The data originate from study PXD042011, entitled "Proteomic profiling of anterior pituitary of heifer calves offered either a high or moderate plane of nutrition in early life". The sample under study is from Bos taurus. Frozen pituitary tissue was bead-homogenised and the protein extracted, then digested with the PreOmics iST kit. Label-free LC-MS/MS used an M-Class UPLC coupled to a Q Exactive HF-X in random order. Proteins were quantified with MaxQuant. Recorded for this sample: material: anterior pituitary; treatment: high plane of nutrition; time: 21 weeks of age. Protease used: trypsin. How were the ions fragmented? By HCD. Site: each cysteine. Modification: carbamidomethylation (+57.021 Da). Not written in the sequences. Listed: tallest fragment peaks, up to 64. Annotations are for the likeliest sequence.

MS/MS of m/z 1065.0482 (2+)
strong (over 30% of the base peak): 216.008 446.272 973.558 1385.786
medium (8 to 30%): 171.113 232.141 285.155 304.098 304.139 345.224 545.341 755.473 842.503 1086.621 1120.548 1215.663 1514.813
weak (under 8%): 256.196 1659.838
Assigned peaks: y2 +GR = 232.14 | y3 +I = 345.22 | y4 +T = 446.27 | y5 +V = 545.34 | y7 +PI = 755.47 | y8 +S = 842.50 | y9 +M = 973.56 | y10 +L = 1086.62 | y11 +E = 1215.66 | y13 +GL = 1385.79 | y14 +E = 1514.81 | b2 +AV = 171.11 | b3 +N = 285.16
Candidate sequences:
  AVNADGSEGLELMSPIVTIGR (99%)
Elemental formula: C90H153N25O32S
Calculated monoisotopic mass: 2128.0834 Da
Error: -0.7 ppm
Intensity explained: 62%
Cleavages seen: 13 of 20
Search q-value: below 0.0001
Source protein: FRAS1-related extracellular matrix protein 2 (FREM2, F1MFH3)
Species: Bos taurus
Observed mass: 2128.082 Da